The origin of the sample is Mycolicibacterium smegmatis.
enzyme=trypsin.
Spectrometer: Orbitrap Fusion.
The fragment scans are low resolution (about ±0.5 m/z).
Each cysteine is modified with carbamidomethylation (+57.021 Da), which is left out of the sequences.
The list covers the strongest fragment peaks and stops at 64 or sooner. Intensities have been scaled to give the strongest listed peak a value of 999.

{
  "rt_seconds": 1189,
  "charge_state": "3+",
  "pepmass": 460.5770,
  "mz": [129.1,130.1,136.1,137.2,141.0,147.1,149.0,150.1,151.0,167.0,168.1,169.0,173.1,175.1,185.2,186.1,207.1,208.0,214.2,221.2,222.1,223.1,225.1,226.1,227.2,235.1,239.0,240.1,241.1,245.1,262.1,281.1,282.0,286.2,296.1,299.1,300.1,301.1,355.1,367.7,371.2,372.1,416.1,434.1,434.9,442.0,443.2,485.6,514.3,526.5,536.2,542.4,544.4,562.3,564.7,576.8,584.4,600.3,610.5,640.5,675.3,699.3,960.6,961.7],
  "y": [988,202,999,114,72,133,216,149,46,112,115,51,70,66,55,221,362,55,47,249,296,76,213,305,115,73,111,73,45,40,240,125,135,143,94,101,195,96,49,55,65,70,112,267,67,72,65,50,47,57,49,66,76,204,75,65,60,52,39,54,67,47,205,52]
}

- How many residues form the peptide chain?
  Residues: 13.

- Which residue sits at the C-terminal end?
  Lysine (K).

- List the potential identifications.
  YAGKGEVIKGDDK (very high)

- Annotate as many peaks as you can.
  129.1: y1-H2O+
136.1: imm. Y
147.1: y1+
207.1: a2+
226.1: y6+++
235.1: b2+
239.0: b5++
245.1: y2-NH3+
262.1: y2+
416.1: y4-H2O+
434.1: y4+
434.9: y4+ iso1
562.3: y5+
675.3: y6+
960.6: y9+
961.7: y9+ iso1

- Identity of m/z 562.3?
  The peak at m/z 562.3 is assigned to y5+, which represents the last 5 residues (KGDDK), charge 1+.